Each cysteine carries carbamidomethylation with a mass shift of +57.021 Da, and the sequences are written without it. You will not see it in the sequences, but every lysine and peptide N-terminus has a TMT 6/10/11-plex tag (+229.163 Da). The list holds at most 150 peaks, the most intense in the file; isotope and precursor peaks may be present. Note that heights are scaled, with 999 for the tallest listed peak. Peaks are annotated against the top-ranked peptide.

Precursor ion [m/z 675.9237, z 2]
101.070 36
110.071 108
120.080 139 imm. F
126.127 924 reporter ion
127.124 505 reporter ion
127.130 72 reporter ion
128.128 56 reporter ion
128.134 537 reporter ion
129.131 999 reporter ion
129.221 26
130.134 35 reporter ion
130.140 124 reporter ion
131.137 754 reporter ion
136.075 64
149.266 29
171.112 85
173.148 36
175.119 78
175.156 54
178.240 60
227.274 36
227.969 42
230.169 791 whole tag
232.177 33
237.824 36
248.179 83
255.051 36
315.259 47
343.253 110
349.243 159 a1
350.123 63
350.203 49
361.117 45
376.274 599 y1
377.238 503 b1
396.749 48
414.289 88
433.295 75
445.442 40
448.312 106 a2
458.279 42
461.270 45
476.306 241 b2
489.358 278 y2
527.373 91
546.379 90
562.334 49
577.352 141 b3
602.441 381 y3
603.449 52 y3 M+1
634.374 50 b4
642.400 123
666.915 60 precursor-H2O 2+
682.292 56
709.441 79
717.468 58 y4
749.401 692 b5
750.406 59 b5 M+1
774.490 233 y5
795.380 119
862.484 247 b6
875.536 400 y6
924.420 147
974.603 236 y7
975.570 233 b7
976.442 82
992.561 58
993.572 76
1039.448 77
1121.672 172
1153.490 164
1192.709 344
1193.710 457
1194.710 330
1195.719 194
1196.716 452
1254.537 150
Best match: FVTGDIIK
Estimated probability: 99%
Modifications: only the fixed ones; Elemental formula: C58[13C]8H109N11[15N]2O16; Theoretical neutral mass: 1349.8324 Da; Precursor error: +0.3 ppm; Bonds covered: 7 of 7; Source protein: 55 kDa erythrocyte membrane protein (MPP1, A0ABI7VTB0); Protein positions: 186-193; Residues the ladder does not order: none

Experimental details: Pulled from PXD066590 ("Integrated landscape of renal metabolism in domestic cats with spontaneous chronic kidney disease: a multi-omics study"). Sample origin: Felis catus. Experimental condition: material: kidney cortex. Digest: trypsin. Spectra were acquired on Orbitrap Fusion Lumos.